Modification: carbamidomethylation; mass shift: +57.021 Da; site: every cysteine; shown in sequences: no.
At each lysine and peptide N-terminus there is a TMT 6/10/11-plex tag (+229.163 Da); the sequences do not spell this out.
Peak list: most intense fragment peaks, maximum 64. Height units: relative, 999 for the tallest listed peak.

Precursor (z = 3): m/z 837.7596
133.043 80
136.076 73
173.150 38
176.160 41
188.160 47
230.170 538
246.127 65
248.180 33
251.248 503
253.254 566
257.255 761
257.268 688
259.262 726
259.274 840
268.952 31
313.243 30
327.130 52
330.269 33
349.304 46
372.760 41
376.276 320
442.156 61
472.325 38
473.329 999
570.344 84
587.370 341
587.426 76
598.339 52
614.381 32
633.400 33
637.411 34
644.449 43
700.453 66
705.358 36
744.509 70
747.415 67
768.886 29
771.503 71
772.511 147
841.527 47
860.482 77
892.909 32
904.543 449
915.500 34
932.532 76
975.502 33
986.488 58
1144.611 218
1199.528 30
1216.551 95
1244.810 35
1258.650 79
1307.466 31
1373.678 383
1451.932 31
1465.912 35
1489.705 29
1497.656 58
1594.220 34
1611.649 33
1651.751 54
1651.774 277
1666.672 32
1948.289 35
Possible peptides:
1. KGQCPDNDYDCINPK - 99%
Modified residues: only the fixed ones; Chemical formula: C98[13C]12H174N25[15N]3O34S2; Error: +2.7 ppm; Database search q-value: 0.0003; Organism: Mytilus galloprovincialis; Measured neutral mass: 2510.257 Da; Order not shown by the fragments: P5-D6
Matched peaks: imm C(cam) 133.043 | imm Y 136.076 | intact tag 230.170 | internal PDN 327.130 | y1 376.276 | internal PDND 442.156 | y2 473.329 | y3-NH3 570.344 | y3 587.370 | b1 587.426 | b2 644.449 | y4 700.453 | a3 744.509 | b9(2+) 768.886 | b3 772.511 | y5 860.482 | a4 904.543 | b4-NH3 915.500 | b4 932.532 | y6 975.502 | b6 1144.611 | b7 1258.650 | b8 1373.678 | b10 1651.774

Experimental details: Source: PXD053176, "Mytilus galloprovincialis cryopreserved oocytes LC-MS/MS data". Source species: Mytilus galloprovincialis. Protein digestion was performed with trypsin. Spectra from LTQ Orbitrap Elite.